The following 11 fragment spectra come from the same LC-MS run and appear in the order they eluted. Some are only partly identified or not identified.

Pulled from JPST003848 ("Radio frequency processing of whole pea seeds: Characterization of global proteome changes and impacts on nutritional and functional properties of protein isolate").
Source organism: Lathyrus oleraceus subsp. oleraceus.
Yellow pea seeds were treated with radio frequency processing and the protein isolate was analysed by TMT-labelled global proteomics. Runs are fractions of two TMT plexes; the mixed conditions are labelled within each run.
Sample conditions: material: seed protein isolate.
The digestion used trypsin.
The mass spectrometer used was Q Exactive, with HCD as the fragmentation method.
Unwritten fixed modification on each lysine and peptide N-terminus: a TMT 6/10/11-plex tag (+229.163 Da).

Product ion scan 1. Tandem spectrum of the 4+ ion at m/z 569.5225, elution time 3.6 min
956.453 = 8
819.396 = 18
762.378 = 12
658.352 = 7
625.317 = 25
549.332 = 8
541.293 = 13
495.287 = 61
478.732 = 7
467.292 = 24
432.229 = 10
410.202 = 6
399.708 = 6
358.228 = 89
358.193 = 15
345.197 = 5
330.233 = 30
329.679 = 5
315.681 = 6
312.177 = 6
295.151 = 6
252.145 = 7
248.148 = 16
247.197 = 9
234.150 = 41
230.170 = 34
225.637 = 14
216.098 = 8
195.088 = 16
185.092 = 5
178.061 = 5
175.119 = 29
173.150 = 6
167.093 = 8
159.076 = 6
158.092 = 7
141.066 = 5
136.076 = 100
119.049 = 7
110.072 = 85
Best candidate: QHYGTTGGATDHGHGQQHR as its M+1 isotope - 99%
Protein match: Dehydrin DHN2 (DHN2, P28640)
Assignments:
956.453 = 8 [y(8)]
819.396 = 18 [y(7)]
762.378 = 12 [y(6)]
658.352 = 7 [b(3)]
625.317 = 25 [y(5)]
549.332 = 8 [?]
541.293 = 13 [?]
495.287 = 61 [b(2)]
478.732 = 7 [y(8)++]
467.292 = 24 [a(2)]
432.229 = 10 [?]
410.202 = 6 [y(7)++]
399.708 = 6 [b(5)-H2O++]
358.228 = 89 [b(1)]
358.193 = 15 [b(4)++]
345.197 = 5 [?]
330.233 = 30 [a(1)]
329.679 = 5 [b(3)++]
315.681 = 6 [?]
312.177 = 6 [y(2)]
295.151 = 6 [y(2)-NH3]
252.145 = 7 [?]
248.148 = 16 [b(2)++]
247.197 = 9 [?]
234.150 = 41 [?]
230.170 = 34 [whole tag]
225.637 = 14 [?]
216.098 = 8 [internal TGG]
195.088 = 16 [internal HG]
185.092 = 5 [?]
178.061 = 5 [?]
175.119 = 29 [y(1)]
173.150 = 6 [?]
167.093 = 8 [internal HG-CO]
159.076 = 6 [internal GT]
158.092 = 7 [y(1)-NH3]
141.066 = 5 [internal GT-H2O]
136.076 = 100 [imm Y]
119.049 = 7 [?]
110.072 = 85 [imm H]

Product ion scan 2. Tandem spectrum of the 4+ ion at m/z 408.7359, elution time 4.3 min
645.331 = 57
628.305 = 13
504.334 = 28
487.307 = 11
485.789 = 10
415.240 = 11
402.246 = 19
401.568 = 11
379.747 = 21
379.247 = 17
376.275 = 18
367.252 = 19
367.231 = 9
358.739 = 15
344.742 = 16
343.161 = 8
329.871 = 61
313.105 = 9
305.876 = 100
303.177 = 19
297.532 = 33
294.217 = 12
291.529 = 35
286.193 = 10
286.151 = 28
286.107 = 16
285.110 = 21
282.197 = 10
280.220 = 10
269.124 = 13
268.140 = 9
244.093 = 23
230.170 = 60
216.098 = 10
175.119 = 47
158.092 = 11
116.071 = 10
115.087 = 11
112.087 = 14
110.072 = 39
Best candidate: KER(cit)NNEVQR - 50%; or KERN(deam)NEVQR - 45%
Assignments (top candidate):
645.331 = 57 [y(5)]
628.305 = 13 [y(5)-NH3]
504.334 = 28 [?]
487.307 = 11 [?]
485.789 = 10 [b(4)-NH3++]
415.240 = 11 [?]
402.246 = 19 [y(3)]
401.568 = 11 [?]
379.747 = 21 [?]
379.247 = 17 [?]
376.275 = 18 [?]
367.252 = 19 [?]
367.231 = 9 [?]
358.739 = 15 [b(2)++]
344.742 = 16 [?]
343.161 = 8 [internal NEV]
329.871 = 61 [b(4)+++]
313.105 = 9 [?]
305.876 = 100 [?]
303.177 = 19 [y(2)]
297.532 = 33 [?]
294.217 = 12 [b(1)++]
291.529 = 35 [?]
286.193 = 10 [?]
286.151 = 28 [y(2)-NH3]
286.107 = 16 [?]
285.110 = 21 [?]
282.197 = 10 [?]
280.220 = 10 [?]
269.124 = 13 [?]
268.140 = 9 [?]
244.093 = 23 [?]
230.170 = 60 [whole tag]
216.098 = 10 [?]
175.119 = 47 [y(1)]
158.092 = 11 [y(1)-NH3]
116.071 = 10 [?]
115.087 = 11 [?]
112.087 = 14 [imm R-NH3]
110.072 = 39 [?]

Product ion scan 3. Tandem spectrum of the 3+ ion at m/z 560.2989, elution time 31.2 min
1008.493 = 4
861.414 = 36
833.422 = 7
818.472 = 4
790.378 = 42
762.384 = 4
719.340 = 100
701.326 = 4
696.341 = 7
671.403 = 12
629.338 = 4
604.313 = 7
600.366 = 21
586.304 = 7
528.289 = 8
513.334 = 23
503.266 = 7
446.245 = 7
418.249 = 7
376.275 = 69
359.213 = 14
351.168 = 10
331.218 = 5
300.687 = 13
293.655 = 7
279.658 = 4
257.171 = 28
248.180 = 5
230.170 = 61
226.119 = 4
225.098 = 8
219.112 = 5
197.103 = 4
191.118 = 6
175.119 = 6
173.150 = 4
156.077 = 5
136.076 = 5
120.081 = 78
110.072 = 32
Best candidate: ESGTDAAFASHK - 99%
Error: +1.2 ppm | Cleavage: one end was not made by the enzyme
Assignments:
1008.493 = 4 [?]
861.414 = 36 [b(7)]
833.422 = 7 [a(7)]
818.472 = 4 [y(5)]
790.378 = 42 [b(6)]
762.384 = 4 [a(6)]
719.340 = 100 [b(5)]
701.326 = 4 [b(5)-H2O]
696.341 = 7 [?]
671.403 = 12 [y(4)]
629.338 = 4 [?]
604.313 = 7 [b(4)]
600.366 = 21 [y(3)]
586.304 = 7 [b(4)-H2O]
528.289 = 8 [?]
513.334 = 23 [y(2)]
503.266 = 7 [b(3)]
446.245 = 7 [b(2)]
418.249 = 7 [a(2)]
376.275 = 69 [y(1)]
359.213 = 14 [b(1)]
351.168 = 10 [?]
331.218 = 5 [a(1)]
300.687 = 13 [y(3)++]
293.655 = 7 [?]
279.658 = 4 [?]
257.171 = 28 [y(2)++]
248.180 = 5 [?]
230.170 = 61 [whole tag]
226.119 = 4 [?]
225.098 = 8 [internal SH]
219.112 = 5 [internal AF]
197.103 = 4 [internal SH-CO]
191.118 = 6 [internal AF-CO]
175.119 = 6 [?]
173.150 = 4 [?]
156.077 = 5 [?]
136.076 = 5 [?]
120.081 = 78 [imm F]
110.072 = 32 [imm H]

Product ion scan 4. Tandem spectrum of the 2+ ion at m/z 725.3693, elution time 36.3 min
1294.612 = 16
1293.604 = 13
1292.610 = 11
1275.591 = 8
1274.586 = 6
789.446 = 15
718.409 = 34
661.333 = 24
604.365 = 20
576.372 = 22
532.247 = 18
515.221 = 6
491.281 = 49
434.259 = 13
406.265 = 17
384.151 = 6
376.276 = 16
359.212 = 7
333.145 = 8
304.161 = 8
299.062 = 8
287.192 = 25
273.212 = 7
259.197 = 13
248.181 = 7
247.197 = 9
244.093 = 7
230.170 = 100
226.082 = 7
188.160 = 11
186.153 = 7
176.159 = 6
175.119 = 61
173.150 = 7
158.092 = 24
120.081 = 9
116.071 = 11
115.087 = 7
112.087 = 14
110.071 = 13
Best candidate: GFGINAENNER - 99%
Error: +2.0 ppm | Cleavage: one end was not made by the enzyme
Assignments:
1294.612 = 16 [?]
1293.604 = 13 [?]
1292.610 = 11 [?]
1275.591 = 8 [?]
1274.586 = 6 [?]
789.446 = 15 [b(6)]
718.409 = 34 [b(5)]
661.333 = 24 [?]
604.365 = 20 [b(4)]
576.372 = 22 [a(4)]
532.247 = 18 [y(4)]
515.221 = 6 [y(4)-NH3]
491.281 = 49 [b(3)]
434.259 = 13 [b(2)]
406.265 = 17 [a(2)]
384.151 = 6 [?]
376.276 = 16 [?]
359.212 = 7 [?]
333.145 = 8 [?]
304.161 = 8 [y(2)]
299.062 = 8 [?]
287.192 = 25 [b(1)]
273.212 = 7 [?]
259.197 = 13 [a(1)]
248.181 = 7 [?]
247.197 = 9 [?]
244.093 = 7 [internal EN]
230.170 = 100 [whole tag]
226.082 = 7 [internal EN-H2O]
188.160 = 11 [?]
186.153 = 7 [?]
176.159 = 6 [?]
175.119 = 61 [y(1)]
173.150 = 7 [?]
158.092 = 24 [y(1)-NH3]
120.081 = 9 [imm F]
116.071 = 11 [?]
115.087 = 7 [?]
112.087 = 14 [imm R-NH3]
110.071 = 13 [?]

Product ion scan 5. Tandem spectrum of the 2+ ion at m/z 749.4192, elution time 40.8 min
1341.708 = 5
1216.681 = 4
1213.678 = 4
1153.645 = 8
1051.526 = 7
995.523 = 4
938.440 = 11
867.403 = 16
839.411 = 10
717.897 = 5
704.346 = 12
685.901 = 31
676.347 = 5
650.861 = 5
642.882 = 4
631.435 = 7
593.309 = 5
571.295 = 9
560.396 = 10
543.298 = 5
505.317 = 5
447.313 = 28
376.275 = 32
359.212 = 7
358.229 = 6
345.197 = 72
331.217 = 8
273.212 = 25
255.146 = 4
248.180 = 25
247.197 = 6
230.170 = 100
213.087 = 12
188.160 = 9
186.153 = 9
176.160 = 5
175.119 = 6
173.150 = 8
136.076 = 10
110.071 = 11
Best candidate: N(deam)GSSQYAIAK - 99%
Error: -0.1 ppm
Assignments:
1341.708 = 5 [?]
1216.681 = 4 [?]
1213.678 = 4 [?]
1153.645 = 8 [y(9)]
1051.526 = 7 [b(8)]
995.523 = 4 [?]
938.440 = 11 [b(7)]
867.403 = 16 [b(6)]
839.411 = 10 [a(6)]
717.897 = 5 [?]
704.346 = 12 [b(5)]
685.901 = 31 [?]
676.347 = 5 [a(5)]
650.861 = 5 [?]
642.882 = 4 [?]
631.435 = 7 [y(4)]
593.309 = 5 [?]
571.295 = 9 [?]
560.396 = 10 [y(3)]
543.298 = 5 [?]
505.317 = 5 [?]
447.313 = 28 [y(2)]
376.275 = 32 [y(1)]
359.212 = 7 [?]
358.229 = 6 [?]
345.197 = 72 [b(1)]
331.217 = 8 [?]
273.212 = 25 [?]
255.146 = 4 [?]
248.180 = 25 [?]
247.197 = 6 [?]
230.170 = 100 [whole tag]
213.087 = 12 [?]
188.160 = 9 [?]
186.153 = 9 [?]
176.160 = 5 [?]
175.119 = 6 [?]
173.150 = 8 [?]
136.076 = 10 [imm Y]
110.071 = 11 [?]

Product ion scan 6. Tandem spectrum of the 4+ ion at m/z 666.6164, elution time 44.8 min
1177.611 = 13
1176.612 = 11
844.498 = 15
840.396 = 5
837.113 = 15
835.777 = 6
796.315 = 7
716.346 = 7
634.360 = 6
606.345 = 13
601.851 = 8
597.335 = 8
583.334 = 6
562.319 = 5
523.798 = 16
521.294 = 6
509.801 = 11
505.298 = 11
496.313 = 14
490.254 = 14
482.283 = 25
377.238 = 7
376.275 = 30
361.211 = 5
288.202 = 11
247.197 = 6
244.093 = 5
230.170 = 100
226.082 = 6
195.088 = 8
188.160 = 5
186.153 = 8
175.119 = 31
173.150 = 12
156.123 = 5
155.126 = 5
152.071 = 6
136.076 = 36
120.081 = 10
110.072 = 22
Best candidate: SKGEGEFFESDKEEK as its M+1 isotope - 90%
Protein match: 60S ribosomal protein L6-3 (KIW84_071380, A0A9D4VIN0)
Assignments:
1177.611 = 13 [?]
1176.612 = 11 [?]
844.498 = 15 [?]
840.396 = 5 [?]
837.113 = 15 [?]
835.777 = 6 [?]
796.315 = 7 [?]
716.346 = 7 [?]
634.360 = 6 [y(3)]
606.345 = 13 [?]
601.851 = 8 [?]
597.335 = 8 [b(7)++]
583.334 = 6 [?]
562.319 = 5 [?]
523.798 = 16 [b(6)++]
521.294 = 6 [?]
509.801 = 11 [?]
505.298 = 11 [?]
496.313 = 14 [y(4)++]
490.254 = 14 [?]
482.283 = 25 [?]
377.238 = 7 [?]
376.275 = 30 [y(1)]
361.211 = 5 [?]
288.202 = 11 [?]
247.197 = 6 [?]
244.093 = 5 [?]
230.170 = 100 [whole tag]
226.082 = 6 [?]
195.088 = 8 [?]
188.160 = 5 [?]
186.153 = 8 [?]
175.119 = 31 [?]
173.150 = 12 [?]
156.123 = 5 [?]
155.126 = 5 [?]
152.071 = 6 [?]
136.076 = 36 [?]
120.081 = 10 [imm F]
110.072 = 22 [?]

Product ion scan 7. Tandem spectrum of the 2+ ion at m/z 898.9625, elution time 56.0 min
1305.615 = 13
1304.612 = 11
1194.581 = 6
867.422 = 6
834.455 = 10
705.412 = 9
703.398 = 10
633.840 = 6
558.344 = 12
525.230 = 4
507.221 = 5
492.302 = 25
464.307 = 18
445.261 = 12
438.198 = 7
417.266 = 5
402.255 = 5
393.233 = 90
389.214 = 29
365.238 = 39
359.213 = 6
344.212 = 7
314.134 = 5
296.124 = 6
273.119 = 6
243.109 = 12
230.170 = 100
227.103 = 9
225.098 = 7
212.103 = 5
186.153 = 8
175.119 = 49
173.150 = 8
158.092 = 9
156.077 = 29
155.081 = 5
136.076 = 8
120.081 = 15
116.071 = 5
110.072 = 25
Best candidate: YVPGGPESIYDVDR as its M+1 isotope - 80%
Assignments:
1305.615 = 13 [y(12) iso1]
1304.612 = 11 [y(12)]
1194.581 = 6 [?]
867.422 = 6 [y(7)]
834.455 = 10 [?]
705.412 = 9 [?]
703.398 = 10 [b(5)]
633.840 = 6 [?]
558.344 = 12 [?]
525.230 = 4 [internal PGGPES]
507.221 = 5 [?]
492.302 = 25 [b(2)]
464.307 = 18 [a(2)]
445.261 = 12 [?]
438.198 = 7 [internal PGGPE]
417.266 = 5 [?]
402.255 = 5 [?]
393.233 = 90 [b(1)]
389.214 = 29 [y(3)]
365.238 = 39 [a(1)]
359.213 = 6 [?]
344.212 = 7 [?]
314.134 = 5 [internal PES]
296.124 = 6 [internal PES-H2O]
273.119 = 6 [y(2)-NH3]
243.109 = 12 [?]
230.170 = 100 [whole tag]
227.103 = 9 [internal PE]
225.098 = 7 [?]
212.103 = 5 [internal PGG]
186.153 = 8 [?]
175.119 = 49 [y(1)]
173.150 = 8 [?]
158.092 = 9 [y(1)-NH3]
156.077 = 29 [?]
155.081 = 5 [internal PG]
136.076 = 8 [imm Y]
120.081 = 15 [?]
116.071 = 5 [?]
110.072 = 25 [?]

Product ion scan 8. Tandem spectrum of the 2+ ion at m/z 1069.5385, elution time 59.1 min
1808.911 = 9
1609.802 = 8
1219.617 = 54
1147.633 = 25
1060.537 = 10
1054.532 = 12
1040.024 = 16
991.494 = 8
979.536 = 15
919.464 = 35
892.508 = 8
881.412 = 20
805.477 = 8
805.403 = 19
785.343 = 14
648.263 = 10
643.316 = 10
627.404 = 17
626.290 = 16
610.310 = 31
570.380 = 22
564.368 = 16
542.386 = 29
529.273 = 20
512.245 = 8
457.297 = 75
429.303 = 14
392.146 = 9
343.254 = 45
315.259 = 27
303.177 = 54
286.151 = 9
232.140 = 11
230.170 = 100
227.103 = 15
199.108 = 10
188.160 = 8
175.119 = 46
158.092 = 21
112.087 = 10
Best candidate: LNIGPSSSPDIYNPEAGR with a sodium ion in place of a proton (+21.982 Da) (unlocalised) - 90%
Assignments:
1808.911 = 9 [?]
1609.802 = 8 [b(13)]
1219.617 = 54 [b(10)]
1147.633 = 25 [?]
1060.537 = 10 [precursor-H2O++]
1054.532 = 12 [?]
1040.024 = 16 [?]
991.494 = 8 [?]
979.536 = 15 [?]
919.464 = 35 [y(8)]
892.508 = 8 [?]
881.412 = 20 [?]
805.477 = 8 [?]
805.403 = 19 [?]
785.343 = 14 [?]
648.263 = 10 [?]
643.316 = 10 [y(6)]
627.404 = 17 [b(4)]
626.290 = 16 [y(6)-NH3]
610.310 = 31 [?]
570.380 = 22 [b(3)]
564.368 = 16 [?]
542.386 = 29 [a(3)]
529.273 = 20 [y(5)]
512.245 = 8 [y(5)-NH3]
457.297 = 75 [b(2)]
429.303 = 14 [a(2)]
392.146 = 9 [?]
343.254 = 45 [b(1)]
315.259 = 27 [a(1)]
303.177 = 54 [y(3)]
286.151 = 9 [y(3)-NH3]
232.140 = 11 [y(2)]
230.170 = 100 [whole tag]
227.103 = 15 [internal PE]
199.108 = 10 [internal PE-CO]
188.160 = 8 [?]
175.119 = 46 [y(1)]
158.092 = 21 [y(1)-NH3]
112.087 = 10 [imm R-NH3]

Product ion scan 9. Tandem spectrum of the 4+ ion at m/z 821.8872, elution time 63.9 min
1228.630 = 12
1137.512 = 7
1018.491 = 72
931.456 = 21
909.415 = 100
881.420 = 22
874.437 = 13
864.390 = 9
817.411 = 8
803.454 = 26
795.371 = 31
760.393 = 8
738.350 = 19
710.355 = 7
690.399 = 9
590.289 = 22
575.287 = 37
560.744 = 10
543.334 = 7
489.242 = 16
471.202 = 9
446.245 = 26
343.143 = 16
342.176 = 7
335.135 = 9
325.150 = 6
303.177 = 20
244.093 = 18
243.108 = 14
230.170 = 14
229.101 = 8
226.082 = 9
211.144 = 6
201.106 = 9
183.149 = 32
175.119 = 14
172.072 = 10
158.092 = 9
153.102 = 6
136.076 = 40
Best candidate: TDEYGNPMNQVDQYGNPISGGGGLTGEAGR as its M+1 isotope - 95%
Protein match: Dehydrin DHN2 (DHN2, P28640)
Assignments:
1228.630 = 12 [y(14)]
1137.512 = 7 [b(8)]
1018.491 = 72 [y(12)]
931.456 = 21 [y(11)]
909.415 = 100 [b(6)]
881.420 = 22 [a(6)]
874.437 = 13 [y(10)]
864.390 = 9 [?]
817.411 = 8 [y(9)]
803.454 = 26 [?]
795.371 = 31 [b(5)]
760.393 = 8 [y(8)]
738.350 = 19 [b(4)]
710.355 = 7 [a(4)]
690.399 = 9 [?]
590.289 = 22 [y(6)]
575.287 = 37 [b(3)]
560.744 = 10 [?]
543.334 = 7 [?]
489.242 = 16 [y(5)]
471.202 = 9 [internal PMNQ]
446.245 = 26 [b(2)]
343.143 = 16 [internal NPM]
342.176 = 7 [internal NQV]
335.135 = 9 [internal YGN]
325.150 = 6 [?]
303.177 = 20 [y(3)]
244.093 = 18 [internal DQ]
243.108 = 14 [internal NQ]
230.170 = 14 [whole tag]
229.101 = 8 [internal PM]
226.082 = 9 [?]
211.144 = 6 [internal PI]
201.106 = 9 [internal PM-CO]
183.149 = 32 [internal PI-CO]
175.119 = 14 [y(1)]
172.072 = 10 [internal GN]
158.092 = 9 [y(1)-NH3]
153.102 = 6 [?]
136.076 = 40 [imm Y]

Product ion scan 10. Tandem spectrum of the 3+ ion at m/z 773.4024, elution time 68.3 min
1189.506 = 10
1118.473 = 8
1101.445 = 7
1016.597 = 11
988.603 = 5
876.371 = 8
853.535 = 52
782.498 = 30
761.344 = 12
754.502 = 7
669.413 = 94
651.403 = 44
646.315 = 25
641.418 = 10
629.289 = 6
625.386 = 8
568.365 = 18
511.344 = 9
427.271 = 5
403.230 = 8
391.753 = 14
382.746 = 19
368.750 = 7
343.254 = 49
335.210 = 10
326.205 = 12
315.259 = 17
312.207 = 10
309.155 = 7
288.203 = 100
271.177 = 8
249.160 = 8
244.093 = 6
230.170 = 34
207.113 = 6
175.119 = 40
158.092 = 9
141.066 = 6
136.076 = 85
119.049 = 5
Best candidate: LPAGTIAYLANQDDNEDLR - 75%
Assignments:
1189.506 = 10 [y(10)]
1118.473 = 8 [y(9)]
1101.445 = 7 [y(9)-NH3]
1016.597 = 11 [b(8)]
988.603 = 5 [a(8)]
876.371 = 8 [y(7)]
853.535 = 52 [b(7)]
782.498 = 30 [b(6)]
761.344 = 12 [y(6)]
754.502 = 7 [a(6)]
669.413 = 94 [b(5)]
651.403 = 44 [b(5)-H2O]
646.315 = 25 [y(5)]
641.418 = 10 [a(5)]
629.289 = 6 [y(5)-NH3]
625.386 = 8 [?]
568.365 = 18 [b(4)]
511.344 = 9 [b(3)]
427.271 = 5 [?]
403.230 = 8 [y(3)]
391.753 = 14 [?]
382.746 = 19 [?]
368.750 = 7 [?]
343.254 = 49 [b(1)]
335.210 = 10 [?]
326.205 = 12 [?]
315.259 = 17 [a(1)]
312.207 = 10 [?]
309.155 = 7 [?]
288.203 = 100 [y(2)]
271.177 = 8 [y(2)-NH3]
249.160 = 8 [?]
244.093 = 6 [internal QD]
230.170 = 34 [whole tag]
207.113 = 6 [?]
175.119 = 40 [y(1)]
158.092 = 9 [y(1)-NH3]
141.066 = 6 [?]
136.076 = 85 [imm Y]
119.049 = 5 [?]

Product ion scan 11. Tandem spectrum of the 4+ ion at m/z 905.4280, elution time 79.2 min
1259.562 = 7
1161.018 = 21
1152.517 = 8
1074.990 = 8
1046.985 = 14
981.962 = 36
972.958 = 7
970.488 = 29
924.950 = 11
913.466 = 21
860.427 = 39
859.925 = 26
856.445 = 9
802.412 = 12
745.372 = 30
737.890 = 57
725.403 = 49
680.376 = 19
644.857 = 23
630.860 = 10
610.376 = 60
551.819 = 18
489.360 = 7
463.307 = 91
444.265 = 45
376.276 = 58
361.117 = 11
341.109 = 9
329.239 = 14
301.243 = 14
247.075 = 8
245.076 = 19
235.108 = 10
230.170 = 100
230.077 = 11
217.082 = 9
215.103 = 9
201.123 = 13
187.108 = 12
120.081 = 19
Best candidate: VDWDKWADEDEDEGGDVDLGGMDFSK as its M+1 isotope - 99%
Protein match: Co-chaperone protein p23 (KIW84_030986, A0A9D4XR91)
Assignments:
1259.562 = 7 [?]
1161.018 = 21 [b(16)++]
1152.517 = 8 [?]
1074.990 = 8 [b(14)++]
1046.985 = 14 [?]
981.962 = 36 [b(12)++]
972.958 = 7 [b(12)-H2O++]
970.488 = 29 [y(7)]
924.950 = 11 [?]
913.466 = 21 [y(6)]
860.427 = 39 [b(10)++ iso1]
859.925 = 26 [b(10)++]
856.445 = 9 [y(5)]
802.412 = 12 [b(9)++]
745.372 = 30 [b(4)]
737.890 = 57 [b(8)++]
725.403 = 49 [y(4)]
680.376 = 19 [b(7)++]
644.857 = 23 [b(6)++]
630.860 = 10 [?]
610.376 = 60 [y(3)]
551.819 = 18 [b(5)++]
489.360 = 7 [?]
463.307 = 91 [y(2)]
444.265 = 45 [b(2)]
376.276 = 58 [y(1)]
361.117 = 11 [internal GGMD]
341.109 = 9 [?]
329.239 = 14 [b(1)]
301.243 = 14 [a(1)]
247.075 = 8 [internal MD]
245.076 = 19 [internal DE]
235.108 = 10 [internal FS]
230.170 = 100 [whole tag]
230.077 = 11 [internal GGD]
217.082 = 9 [internal DE-CO]
215.103 = 9 [internal DV]
201.123 = 13 [?]
187.108 = 12 [internal DV-CO]
120.081 = 19 [imm F]